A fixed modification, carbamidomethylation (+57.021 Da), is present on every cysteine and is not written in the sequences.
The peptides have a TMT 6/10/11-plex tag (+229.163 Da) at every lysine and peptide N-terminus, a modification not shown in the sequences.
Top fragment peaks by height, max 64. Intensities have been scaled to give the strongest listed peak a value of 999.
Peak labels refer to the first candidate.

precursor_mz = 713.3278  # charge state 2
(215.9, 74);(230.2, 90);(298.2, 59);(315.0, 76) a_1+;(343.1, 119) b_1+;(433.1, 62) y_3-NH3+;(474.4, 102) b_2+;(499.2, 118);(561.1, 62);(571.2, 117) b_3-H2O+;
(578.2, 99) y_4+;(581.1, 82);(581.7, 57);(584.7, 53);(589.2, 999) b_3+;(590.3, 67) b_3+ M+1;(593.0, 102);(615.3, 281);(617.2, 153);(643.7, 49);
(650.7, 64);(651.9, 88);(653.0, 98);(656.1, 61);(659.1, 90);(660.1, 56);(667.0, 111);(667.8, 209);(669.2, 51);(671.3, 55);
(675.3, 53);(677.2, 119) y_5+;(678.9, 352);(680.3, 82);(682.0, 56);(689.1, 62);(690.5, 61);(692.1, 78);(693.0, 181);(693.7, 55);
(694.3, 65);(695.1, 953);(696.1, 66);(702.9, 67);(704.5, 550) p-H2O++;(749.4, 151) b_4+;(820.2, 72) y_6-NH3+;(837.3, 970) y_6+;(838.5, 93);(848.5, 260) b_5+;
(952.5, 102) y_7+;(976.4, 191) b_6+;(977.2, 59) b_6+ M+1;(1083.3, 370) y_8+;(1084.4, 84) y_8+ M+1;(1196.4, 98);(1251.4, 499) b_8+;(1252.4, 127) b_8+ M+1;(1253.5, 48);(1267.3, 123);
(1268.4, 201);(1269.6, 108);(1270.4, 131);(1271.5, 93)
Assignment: IMDCVQCDR
Posterior probability: 99%
Formula: C53[13C]4H97N16[15N]O19S3 | Monoisotopic mass: 1424.6413 Da | Precursor mass error: -0.2 ppm | Cleavages seen: 7 of 8 | Source protein: Endoplasmic oxidoreductin-1 (ERO1, Q03103) | Protein's organism: Saccharomyces cerevisiae | Neutral mass: 1424.641 Da | Residues whose order the peaks leave open: C7-D8

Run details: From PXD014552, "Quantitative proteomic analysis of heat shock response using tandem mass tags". Derived from Saccharomyces cerevisiae. Fragment masses are of low resolution, good to about 0.5 m/z.